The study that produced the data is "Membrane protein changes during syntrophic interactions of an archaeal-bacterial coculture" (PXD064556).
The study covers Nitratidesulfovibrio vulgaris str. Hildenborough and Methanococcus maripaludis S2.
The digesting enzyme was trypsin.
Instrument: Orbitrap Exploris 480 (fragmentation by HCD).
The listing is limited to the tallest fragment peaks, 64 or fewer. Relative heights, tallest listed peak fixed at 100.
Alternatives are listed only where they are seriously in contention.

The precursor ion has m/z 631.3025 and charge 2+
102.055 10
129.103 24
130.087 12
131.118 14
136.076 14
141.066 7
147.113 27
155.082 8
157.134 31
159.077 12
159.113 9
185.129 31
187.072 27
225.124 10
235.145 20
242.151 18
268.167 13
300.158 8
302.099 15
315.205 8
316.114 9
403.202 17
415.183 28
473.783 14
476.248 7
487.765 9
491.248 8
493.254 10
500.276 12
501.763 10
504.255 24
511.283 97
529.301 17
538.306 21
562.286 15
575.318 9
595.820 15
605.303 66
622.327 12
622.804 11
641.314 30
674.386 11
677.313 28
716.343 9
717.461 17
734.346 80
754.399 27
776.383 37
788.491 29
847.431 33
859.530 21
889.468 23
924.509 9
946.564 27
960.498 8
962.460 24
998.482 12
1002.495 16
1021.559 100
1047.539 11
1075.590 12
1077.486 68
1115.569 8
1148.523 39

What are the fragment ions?
102.06 E immonium, 157.13 a2, 185.13 b2, 300.16 b3, 302.10 internal-ADD, 403.20 y4, 415.18 b4, 504.26 y5, 605.30 y6, 734.35 y7, 847.43 y8, 962.46 y9, 1077.49 y10, 1148.52 y11

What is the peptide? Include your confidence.
IADDLETTGNGR
Certainty: good
Also possible: none close
Likely also present: LQPGIIGSHANR, 2+, precursor 631.86. Ions: 242.15 b2, 641.31 y6, 754.40 y7, 924.51 y9, 1021.56 y10